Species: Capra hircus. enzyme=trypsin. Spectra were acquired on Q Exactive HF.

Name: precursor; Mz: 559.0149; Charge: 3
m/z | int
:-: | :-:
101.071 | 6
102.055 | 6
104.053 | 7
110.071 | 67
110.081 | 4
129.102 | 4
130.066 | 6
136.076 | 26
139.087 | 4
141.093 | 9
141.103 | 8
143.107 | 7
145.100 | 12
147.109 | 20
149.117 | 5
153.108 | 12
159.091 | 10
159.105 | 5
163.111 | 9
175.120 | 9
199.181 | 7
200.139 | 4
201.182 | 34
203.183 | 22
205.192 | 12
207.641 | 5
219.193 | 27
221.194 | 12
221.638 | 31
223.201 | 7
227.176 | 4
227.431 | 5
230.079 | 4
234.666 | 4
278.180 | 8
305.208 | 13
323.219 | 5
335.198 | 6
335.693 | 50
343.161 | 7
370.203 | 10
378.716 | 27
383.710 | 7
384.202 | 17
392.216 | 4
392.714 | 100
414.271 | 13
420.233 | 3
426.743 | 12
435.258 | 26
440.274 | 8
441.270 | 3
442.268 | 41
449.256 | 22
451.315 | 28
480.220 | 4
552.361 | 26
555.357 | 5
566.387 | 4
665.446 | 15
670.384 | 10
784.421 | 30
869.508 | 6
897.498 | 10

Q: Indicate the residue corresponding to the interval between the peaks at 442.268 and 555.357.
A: Spacing 113.089 -> leucine or isoleucine (L/I), residue mass 113.084.

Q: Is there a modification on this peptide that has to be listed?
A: Reportable modification: yes; an iTRAQ 8-plex tag on the N-terminus and an iTRAQ 8-plex tag on K9.

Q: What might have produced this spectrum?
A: [iTRAQ8plex]-HLDNLLLTK[iTRAQ8plex]
Certainty: near certain, 99%

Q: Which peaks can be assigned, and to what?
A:
- 451.315: y1 +K[iTRAQ8plex]
- 552.361: y2 +T
- 665.446: y3 +L
- 442.268: b1 +[iTRAQ8plex]-H
- 221.638: b1²⁺
- 555.357: b2 +L
- 278.180: b2²⁺
- 670.384: b3 +D
- 335.693: b3²⁺
- 784.421: b4 +N
- 392.714: b4²⁺
- 897.498: b5 +L
- 449.256: b5²⁺
- 383.710: b4-H2O²⁺
- 384.202: b4-NH3²⁺
- 414.271: a1
- 869.508: a5
- 199.181: int(LL-CO)
- 227.176: int(LL)
- 343.161: int(LDN)
- 110.071: imm(H)

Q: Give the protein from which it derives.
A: Phosphatidylinositol 3-kinase catalytic subunit type 3 (PIK3C3, A0A452EQM1), residues 745 to 753 (not unique: other genes encoding it, 3).

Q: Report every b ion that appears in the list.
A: b1, b2, b3, b4 and b5.

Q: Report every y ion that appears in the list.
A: y1, y2 and y3.